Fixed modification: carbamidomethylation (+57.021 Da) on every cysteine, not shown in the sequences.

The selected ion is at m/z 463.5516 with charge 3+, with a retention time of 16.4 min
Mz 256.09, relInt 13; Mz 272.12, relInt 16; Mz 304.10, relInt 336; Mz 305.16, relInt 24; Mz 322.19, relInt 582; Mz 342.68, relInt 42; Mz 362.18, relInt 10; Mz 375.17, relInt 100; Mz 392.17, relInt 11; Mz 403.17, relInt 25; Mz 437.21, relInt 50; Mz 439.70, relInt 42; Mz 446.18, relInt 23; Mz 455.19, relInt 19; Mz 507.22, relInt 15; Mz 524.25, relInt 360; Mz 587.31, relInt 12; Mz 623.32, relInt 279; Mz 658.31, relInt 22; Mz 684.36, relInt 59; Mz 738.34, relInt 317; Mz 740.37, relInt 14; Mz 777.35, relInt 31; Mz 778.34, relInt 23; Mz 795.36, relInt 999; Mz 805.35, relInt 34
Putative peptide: GMVADGSLSMGHAR, 0.60
Precursor neutral mass: 1387.633 Da
Assignments: 507.22: y10-NH3++, 658.31: y6
Likely also present: MGDVSDFR [z=2] - 304.10: b3, 322.19: y2, 403.17: b4, 437.21: y3, 524.25: y4, 623.32: y5, 738.34: y6, 795.36: y7

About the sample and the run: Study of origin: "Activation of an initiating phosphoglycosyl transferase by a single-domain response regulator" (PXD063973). Sample source (organism): Myxococcus xanthus DK 1622. Sample conditions: strain: DK1622 background; material: cells. The protein sample was treated with trypsin for digestion. MS2 spectra: HCD, acquired on Orbitrap Exploris 480.